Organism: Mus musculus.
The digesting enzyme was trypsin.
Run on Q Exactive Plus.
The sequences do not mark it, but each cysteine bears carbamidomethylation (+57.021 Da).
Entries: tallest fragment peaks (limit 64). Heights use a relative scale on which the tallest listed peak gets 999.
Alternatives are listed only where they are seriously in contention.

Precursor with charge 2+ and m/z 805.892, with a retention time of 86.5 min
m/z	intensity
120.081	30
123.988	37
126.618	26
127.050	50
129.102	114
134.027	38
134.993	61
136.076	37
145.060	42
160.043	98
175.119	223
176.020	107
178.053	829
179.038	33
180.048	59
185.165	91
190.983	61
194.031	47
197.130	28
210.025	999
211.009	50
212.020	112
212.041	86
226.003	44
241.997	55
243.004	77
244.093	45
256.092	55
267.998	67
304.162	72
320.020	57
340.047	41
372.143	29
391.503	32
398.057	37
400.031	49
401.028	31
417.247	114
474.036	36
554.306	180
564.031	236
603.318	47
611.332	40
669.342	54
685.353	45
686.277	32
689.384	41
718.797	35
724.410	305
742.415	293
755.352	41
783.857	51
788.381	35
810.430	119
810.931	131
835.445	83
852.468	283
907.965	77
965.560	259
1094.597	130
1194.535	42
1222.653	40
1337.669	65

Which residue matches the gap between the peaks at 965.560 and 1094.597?
For a gap of 129.037, the match is glutamate (E), with residue mass 129.043.

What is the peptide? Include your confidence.
GSEDQELQGLHLER
Posterior probability: 99%

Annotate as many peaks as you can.
127.05 b2-H2O, 145.06 b2, 175.12 y1, 256.09 b3-H2O, 304.16 y2, 417.25 y3, 554.31 y4, 603.32 y10-NH3++, 669.34 y11++, 724.41 y6, 835.45 y7-NH3, 852.47 y7, 965.56 y8, 1094.60 y9, 1194.54 b11, 1222.65 y10, 1337.67 y11

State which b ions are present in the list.
b2 and b11.